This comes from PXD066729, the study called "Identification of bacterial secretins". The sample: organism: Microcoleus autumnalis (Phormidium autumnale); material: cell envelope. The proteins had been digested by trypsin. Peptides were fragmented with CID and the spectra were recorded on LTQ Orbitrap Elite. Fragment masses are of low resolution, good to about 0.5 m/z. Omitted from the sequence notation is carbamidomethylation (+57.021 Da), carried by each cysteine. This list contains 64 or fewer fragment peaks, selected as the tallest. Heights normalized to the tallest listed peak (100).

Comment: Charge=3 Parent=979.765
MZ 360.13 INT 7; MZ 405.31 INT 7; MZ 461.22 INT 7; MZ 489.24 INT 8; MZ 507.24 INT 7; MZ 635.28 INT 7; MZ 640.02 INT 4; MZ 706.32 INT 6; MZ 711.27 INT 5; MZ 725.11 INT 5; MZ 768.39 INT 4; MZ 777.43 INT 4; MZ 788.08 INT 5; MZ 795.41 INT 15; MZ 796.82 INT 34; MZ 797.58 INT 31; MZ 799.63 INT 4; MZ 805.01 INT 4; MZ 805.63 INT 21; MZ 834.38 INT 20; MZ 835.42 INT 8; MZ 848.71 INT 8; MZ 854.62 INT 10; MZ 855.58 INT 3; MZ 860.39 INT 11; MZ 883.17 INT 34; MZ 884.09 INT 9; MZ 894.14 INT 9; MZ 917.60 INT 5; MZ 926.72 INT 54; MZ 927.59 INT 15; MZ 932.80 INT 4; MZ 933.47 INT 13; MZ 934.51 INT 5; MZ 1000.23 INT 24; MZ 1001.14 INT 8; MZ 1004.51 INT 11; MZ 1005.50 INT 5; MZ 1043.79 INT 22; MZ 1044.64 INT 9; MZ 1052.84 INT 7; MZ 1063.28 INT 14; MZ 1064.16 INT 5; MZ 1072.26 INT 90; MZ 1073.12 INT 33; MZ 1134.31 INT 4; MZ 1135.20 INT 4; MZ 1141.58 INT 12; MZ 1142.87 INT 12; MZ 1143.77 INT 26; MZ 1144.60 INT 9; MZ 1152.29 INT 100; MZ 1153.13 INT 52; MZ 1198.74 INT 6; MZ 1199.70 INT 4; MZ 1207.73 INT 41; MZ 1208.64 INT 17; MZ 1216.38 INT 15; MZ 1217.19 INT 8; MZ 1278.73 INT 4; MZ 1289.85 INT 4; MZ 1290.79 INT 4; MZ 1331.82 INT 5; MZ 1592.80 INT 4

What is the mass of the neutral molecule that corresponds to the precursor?
The calculation (m/z − 1.00728) × 3 returns 2936.273 Da.

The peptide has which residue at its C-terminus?
Arginine, written R.

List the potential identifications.
[-17.0265]-QFTFQCGSFSGDGSGLHHAVGAWDETR (confidence 0.99)

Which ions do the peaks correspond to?
y22 2+ = 1152.29, y21 2+ = 1072.26, y18 2+ = 926.72, y17 2+ = 883.17, y15 2+ = 796.82, y19 2+ = 1000.23, y20 2+ or b20-H2O 2+ = 1043.79, y7 = 834.38, y23 2+ = 1216.38, b6 = 795.41, y8 = 933.47, y10 = 1141.58, y9 = 1004.51, y24 3+ = 860.39, y16 2+ = 854.62, y25 3+ = 894.14, b4-H2O = 489.24, y3 = 405.31, b3 = 360.13, b5 = 635.28, b4 = 507.24, y5 = 706.32, y8 13C = 934.51, y18-H2O 2+ = 917.60, y9 13C = 1005.50, y15-H2O 2+ = 788.08, y13 2+ = 725.11, y24 2+ = 1289.85, y11 2+ = 640.02, y6 = 777.43, y11 = 1278.73, y15 = 1592.80

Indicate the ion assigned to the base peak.
m/z 1152.29 = y22 2+; the last 22 residues (CGSFSGDGSGLHHAVGAWDETR), charge 2+.

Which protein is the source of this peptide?
Lipoprotein (MXAN_2710, Q1D8U6, Myxococcus xanthus), residues 153 to 179.

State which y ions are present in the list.
y3, y5, y6, y7, y8, y9, y10, y11, y13, y15, y16, y17, y18, y19, y21, y22, y23, y24 and y25.

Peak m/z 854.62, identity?
m/z 854.62 is due to y16 2+, that is, the last 16 residues (DGSGLHHAVGAWDETR), charge 2+.